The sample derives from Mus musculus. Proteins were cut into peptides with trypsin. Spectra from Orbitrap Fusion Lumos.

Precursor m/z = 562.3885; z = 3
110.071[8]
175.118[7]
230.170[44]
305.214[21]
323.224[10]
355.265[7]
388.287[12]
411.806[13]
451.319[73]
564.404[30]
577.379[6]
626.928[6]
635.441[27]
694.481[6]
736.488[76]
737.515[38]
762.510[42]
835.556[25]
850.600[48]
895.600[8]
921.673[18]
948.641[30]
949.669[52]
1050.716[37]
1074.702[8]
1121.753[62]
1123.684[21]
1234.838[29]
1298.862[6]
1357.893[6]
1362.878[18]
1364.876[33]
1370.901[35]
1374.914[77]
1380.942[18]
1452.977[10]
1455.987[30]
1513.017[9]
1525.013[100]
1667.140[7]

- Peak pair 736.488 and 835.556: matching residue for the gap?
  The difference is 99.068, which corresponds to valine (V), residue mass 99.068.

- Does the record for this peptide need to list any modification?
  Yes, namely a TMTpro tag on the N-terminus, a TMTpro tag on K1 and a TMTpro tag on K7.

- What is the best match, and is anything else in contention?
  (+304.21)-K(+304.21)LVTAIK(+304.21) 99%

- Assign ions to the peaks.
  * 305.214 = whole tag
* 451.319 = y1
* 564.404 = y2
* 635.441 = y3
* 736.488 = y4
* 737.515 = b1
* 835.556 = y5
* 850.600 = b2
* 921.673 = a3
* 948.641 = y6
* 949.669 = b3
* 1050.716 = b4
* 1121.753 = b5
* 1234.838 = b6

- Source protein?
  Selenoprotein W (Selenow, P63300), residues 75 to 81.

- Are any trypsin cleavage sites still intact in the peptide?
  Count: 1. Location: after K1.

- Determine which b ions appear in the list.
  b1, b2, b3, b4, b5 and b6.